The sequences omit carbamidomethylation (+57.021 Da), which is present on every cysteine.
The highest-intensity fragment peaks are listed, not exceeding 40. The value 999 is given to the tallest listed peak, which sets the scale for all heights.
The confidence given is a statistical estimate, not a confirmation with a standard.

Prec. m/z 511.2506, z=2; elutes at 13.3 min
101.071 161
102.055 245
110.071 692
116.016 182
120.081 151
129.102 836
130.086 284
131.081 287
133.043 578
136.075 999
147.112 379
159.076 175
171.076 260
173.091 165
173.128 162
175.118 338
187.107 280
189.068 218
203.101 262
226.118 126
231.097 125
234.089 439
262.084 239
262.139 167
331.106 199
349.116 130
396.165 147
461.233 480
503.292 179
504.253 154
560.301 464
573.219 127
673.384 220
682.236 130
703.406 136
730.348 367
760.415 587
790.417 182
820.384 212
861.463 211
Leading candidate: CTSIVAQDK
Est. probability: 0.99
Modifications: only the fixed ones
Molecular formula: C41H72N12O16S
Protein: Acid ceramidase (LOC116286612, A0A6P8H9A2)
Residues: 137-145
Precursor neutral mass: 1020.487 Da
Specificity: one end was not made by the enzyme
Peak identities:
129.102,y1-H2O
760.415,y7
133.043,a1
461.233,y4
560.301,y5
234.089,a2
147.112,y1
130.086,y1-NH3
262.084,b2
673.384,y6
861.463,y8
331.106,b3-H2O
262.139,y2
101.071,Imm-Q
349.116,b3

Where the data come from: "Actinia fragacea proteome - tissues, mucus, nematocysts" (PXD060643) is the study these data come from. Material from Actinia fragacea was analysed. Experimental condition: extract: SDT buffer protein extract, trypsin digest. Digested with trypsin. Spectra were acquired by HCD fragmentation; the instrument was Q Exactive HF.